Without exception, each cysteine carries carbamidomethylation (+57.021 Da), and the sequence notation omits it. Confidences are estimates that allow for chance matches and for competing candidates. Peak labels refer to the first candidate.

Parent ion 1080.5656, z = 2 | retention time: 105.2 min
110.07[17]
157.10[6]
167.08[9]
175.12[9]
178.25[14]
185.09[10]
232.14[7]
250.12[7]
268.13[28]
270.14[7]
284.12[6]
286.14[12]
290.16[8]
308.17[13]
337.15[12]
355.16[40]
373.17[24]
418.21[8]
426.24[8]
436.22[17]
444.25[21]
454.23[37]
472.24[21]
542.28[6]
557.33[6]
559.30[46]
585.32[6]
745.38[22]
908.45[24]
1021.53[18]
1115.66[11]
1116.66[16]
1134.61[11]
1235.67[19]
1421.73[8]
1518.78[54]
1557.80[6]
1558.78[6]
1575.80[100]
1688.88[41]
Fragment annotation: 157.10 is a2, 167.08 is b2-H2O, 175.12 is y1, 185.09 is b2, 232.14 is y2, 268.13 is b3-H2O, 284.12 is internal-PGE, 286.14 is b3, 355.16 is b4-H2O, 373.17 is b4, 444.25 is a5, 454.23 is b5-H2O, 472.24 is b5, 542.28 is y5-NH3, 557.33 is a6, 559.30 is y5, 585.32 is b6, 745.38 is y6, 908.45 is y7, 1021.53 is y8, 1134.61 is y9, 1235.67 is y10, 1421.73 is y12, 1518.78 is y13, 1557.80 is y14-H2O, 1558.78 is y14-NH3, 1575.80 is y14, 1688.88 is y15
Proposed peptide: PSTSVIGPGETIIYWPMVGR (almost certain, 99%)
Mods: none
Elemental formula: C99H154N24O28S
Error: +3.8 ppm
Share of listed intensity explained: 81%
Backbone bonds with an ion: 15 of 19
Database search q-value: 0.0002
Order not fixed by the main ion series: P1-S2, G9-E10, P16-V18

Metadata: Sample organism: Moorella thermoacetica ATCC 39073. Digested with trypsin. Recorded with HCD fragmentation (instrument: Orbitrap Fusion Lumos).